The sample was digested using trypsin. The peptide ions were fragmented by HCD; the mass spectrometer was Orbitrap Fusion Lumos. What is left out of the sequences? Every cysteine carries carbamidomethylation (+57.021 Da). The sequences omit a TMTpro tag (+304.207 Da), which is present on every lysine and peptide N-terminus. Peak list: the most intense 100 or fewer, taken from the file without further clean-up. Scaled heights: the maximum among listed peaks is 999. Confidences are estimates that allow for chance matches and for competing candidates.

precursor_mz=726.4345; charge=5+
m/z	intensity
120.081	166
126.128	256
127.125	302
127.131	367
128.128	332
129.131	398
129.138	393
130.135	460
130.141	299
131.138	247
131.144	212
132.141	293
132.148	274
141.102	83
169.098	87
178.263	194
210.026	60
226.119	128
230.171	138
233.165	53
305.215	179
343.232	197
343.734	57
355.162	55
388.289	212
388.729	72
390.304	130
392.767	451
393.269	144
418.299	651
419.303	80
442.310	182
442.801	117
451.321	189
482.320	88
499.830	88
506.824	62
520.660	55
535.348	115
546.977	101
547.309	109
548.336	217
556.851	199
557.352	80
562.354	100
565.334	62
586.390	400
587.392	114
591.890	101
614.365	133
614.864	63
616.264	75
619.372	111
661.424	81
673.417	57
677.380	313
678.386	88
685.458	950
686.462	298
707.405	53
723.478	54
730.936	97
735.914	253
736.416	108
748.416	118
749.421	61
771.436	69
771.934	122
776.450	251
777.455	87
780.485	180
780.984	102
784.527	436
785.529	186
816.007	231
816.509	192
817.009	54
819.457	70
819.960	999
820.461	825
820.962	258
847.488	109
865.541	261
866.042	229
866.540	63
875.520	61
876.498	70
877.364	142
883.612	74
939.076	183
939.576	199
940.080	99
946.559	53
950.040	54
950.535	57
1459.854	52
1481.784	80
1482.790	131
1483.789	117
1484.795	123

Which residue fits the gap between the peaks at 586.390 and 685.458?
The two peaks differ by 99.068; this matches valine (V), residue mass 99.068.

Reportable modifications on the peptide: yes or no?
No, none to report.

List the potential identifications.
IPAVVVEKDAVFIPAGWDNDKK (almost certain)

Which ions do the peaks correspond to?
120.081 = Imm-F | 126.128 = reporter ion | 127.125 = reporter ion | 127.131 = reporter ion | 128.128 = reporter ion | 129.131 = reporter ion | 129.138 = reporter ion | 130.135 = reporter ion | 130.141 = reporter ion | 131.138 = reporter ion | 131.144 = reporter ion | 132.141 = reporter ion | 132.148 = reporter ion | 141.102 = internal PA-CO | 169.098 = internal PA | 226.119 = internal PAG | 305.215 = whole tag | 390.304 = a1 | 418.299 = b1 | 419.303 = b1 isotope | 451.321 = y1 | 499.830 = y3^2 | 546.977 = y9^3 | 547.309 = y9^3 isotope | 548.336 = y4-NH3^2 | 556.851 = y4^2 | 557.352 = y4^2 isotope | 562.354 = internal EK | 586.390 = b3 | 587.392 = b3 isotope | 614.365 = y5^2 | 614.864 = y5^2 isotope | 619.372 = internal KDA | 661.424 = internal VEK | 677.380 = internal EKD | 678.386 = internal EKD isotope | 685.458 = b4 | 686.462 = b4 isotope | 707.405 = y6^2 | 735.914 = y7^2 | 736.416 = y7^2 isotope | 748.416 = internal EKDA | 749.421 = internal EKDA isotope | 771.436 = y8^2 | 771.934 = y8^2 isotope | 776.450 = internal VEKD | 777.455 = internal VEKD isotope | 780.485 = b9^2 | 780.984 = b9^2 isotope | 784.527 = b5 | 785.529 = b5 isotope | 816.007 = b10^2 | 816.509 = b10^2 isotope | 817.009 = b10^2 2nd isotope | 819.960 = y9^2 | 820.461 = y9^2 isotope | 820.962 = y9^2 2nd isotope | 865.541 = b11^2 | 866.042 = b11^2 isotope | 866.540 = b11^2 2nd isotope | 876.498 = y10^2 | 939.076 = b12^2 | 939.576 = b12^2 isotope | 940.080 = b12^2 2nd isotope | 950.040 = y11^2 | 950.535 = y11^2 isotope

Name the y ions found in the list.
y1, y3, y4, y5, y6, y7, y8, y9, y10 and y11.

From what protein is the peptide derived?
Cytoplasmic dynein 1 light intermediate chain 1 (Dync1li1, Q8R1Q8), residues 311 to 332.

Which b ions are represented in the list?
b1, b3, b4, b5, b9, b10, b11 and b12.